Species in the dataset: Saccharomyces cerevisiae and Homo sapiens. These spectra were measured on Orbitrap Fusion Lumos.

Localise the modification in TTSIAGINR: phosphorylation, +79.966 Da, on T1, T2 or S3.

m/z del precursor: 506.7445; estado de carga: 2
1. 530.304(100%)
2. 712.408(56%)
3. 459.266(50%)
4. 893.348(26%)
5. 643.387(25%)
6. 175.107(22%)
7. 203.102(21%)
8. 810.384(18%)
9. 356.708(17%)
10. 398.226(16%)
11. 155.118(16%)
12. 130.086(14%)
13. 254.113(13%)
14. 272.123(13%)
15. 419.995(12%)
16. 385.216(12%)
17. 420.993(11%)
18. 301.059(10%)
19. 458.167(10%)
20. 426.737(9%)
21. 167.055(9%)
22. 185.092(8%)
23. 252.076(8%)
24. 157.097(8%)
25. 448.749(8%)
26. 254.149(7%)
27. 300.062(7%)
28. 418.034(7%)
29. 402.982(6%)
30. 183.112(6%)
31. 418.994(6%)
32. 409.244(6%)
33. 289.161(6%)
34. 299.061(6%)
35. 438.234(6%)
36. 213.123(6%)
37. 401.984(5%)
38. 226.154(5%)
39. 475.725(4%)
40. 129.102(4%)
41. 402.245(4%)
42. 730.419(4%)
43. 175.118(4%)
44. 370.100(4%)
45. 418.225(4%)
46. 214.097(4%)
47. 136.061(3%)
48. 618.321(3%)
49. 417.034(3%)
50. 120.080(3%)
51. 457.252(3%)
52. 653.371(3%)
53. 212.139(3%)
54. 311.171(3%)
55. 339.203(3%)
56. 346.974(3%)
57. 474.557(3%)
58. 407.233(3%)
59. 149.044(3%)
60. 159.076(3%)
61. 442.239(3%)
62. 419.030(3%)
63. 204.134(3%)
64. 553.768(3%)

The site turns out to be S3: TTS[Phospho]IAGINR. A modification at S3 accounts for b2 at 203.102 and y7 at 810.384, whereas one at T2 does not. S3 accounts for b2 at 203.102 and y7 at 810.384, which T1 cannot do.

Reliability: 99%
Labelled peaks:
- a2, 175.11
- y1, 175.12
- b2-H2O, 185.09
- b2, 203.10
- b3-H3PO4, 272.12
- y2, 289.16
- y7-H3PO4++, 356.71
- b3, 370.10
- y3, 402.25
- y8-H3PO4++, 407.23
- y4-NH3, 442.24
- y4, 459.27
- y5, 530.30
- y6, 643.39
- y7-H3PO4, 712.41
- y7, 810.38